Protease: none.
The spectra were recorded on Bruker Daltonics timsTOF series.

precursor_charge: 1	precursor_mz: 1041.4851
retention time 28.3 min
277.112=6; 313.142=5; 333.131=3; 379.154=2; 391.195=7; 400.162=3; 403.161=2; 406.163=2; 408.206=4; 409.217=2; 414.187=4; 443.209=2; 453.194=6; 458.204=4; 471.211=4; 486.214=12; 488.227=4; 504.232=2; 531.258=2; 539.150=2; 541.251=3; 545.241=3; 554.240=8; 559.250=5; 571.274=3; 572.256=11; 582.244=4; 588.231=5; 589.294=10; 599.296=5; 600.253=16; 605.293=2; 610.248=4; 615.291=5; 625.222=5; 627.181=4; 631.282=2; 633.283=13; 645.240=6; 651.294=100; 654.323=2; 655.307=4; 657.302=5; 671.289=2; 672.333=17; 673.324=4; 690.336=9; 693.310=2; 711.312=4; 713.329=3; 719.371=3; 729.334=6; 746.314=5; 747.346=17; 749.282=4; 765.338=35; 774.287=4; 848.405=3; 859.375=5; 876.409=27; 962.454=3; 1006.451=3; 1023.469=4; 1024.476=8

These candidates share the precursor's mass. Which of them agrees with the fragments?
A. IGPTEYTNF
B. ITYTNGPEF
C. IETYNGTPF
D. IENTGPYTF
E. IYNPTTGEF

The answer is IYNPTTGEF, option E.

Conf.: 99%
Peak annotations: 277.112 -> y2-H2O | 391.195 -> b3 | 453.194 -> y4 | 486.214 -> internal PTTGE | 554.240 -> y5 | 571.274 -> b5-H2O | 589.294 -> b5 | 633.283 -> y6-H2O | 651.294 -> y6 | 672.333 -> b6-H2O | 673.324 -> b6-NH3 | 690.336 -> b6 | 765.338 -> y7 | 848.405 -> a8 | 859.375 -> b8-NH3 | 876.409 -> b8 | 1023.469 -> prec-H2O